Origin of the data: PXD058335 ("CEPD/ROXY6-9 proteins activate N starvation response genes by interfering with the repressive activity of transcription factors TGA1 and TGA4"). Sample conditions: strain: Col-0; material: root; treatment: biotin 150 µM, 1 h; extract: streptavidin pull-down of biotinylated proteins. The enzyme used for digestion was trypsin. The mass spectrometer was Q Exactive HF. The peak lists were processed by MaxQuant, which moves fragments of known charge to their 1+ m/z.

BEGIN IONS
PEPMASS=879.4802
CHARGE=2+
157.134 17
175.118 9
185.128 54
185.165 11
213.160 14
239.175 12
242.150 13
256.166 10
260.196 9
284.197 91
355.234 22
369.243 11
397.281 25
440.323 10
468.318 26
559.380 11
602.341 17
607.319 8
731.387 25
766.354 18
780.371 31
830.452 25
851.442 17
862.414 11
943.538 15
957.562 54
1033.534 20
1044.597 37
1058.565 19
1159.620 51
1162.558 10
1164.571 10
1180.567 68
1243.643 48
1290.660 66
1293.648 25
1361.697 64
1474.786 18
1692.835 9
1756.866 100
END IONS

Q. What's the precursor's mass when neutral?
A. From (m/z − 1.00728) × 2 we get 1756.946 Da.

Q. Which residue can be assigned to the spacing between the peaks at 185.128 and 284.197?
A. Spacing 99.069 -> valine (V), residue mass 99.068.

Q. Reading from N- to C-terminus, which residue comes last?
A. Lysine [K].

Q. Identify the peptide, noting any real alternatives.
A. ALVLAMDSPTAESLVLK
ID confidence: probable

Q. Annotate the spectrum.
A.
| m/z | ion |
|---|---|
| 284.197 | b3 |
| 1290.660 | y12 |
| 1361.697 | y13 |
| 957.562 | y9 |
| 185.128 | b2 |
| 1159.620 | y11 |
| 1044.597 | y10 |
| 468.318 | b5 |
| 397.281 | b4 |
| 1474.786 | y14 |
| 157.134 | a2 |
| 213.160 | int. LV |
| 185.165 | int. LV-CO |
| 559.380 | y5 |
| 440.323 | a5 |
| 260.196 | y2 |

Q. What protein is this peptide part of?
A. MA3 DOMAIN-CONTAINING TRANSLATION REGULATORY FACTOR 1 (MRF1, Q94BR1), residues 327 to 343; it is shared, with other genes numbering 1.

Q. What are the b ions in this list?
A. b2, b3, b4 and b5.

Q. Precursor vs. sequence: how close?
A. Theoretical m/z 879.4895; mass error -10.6 ppm.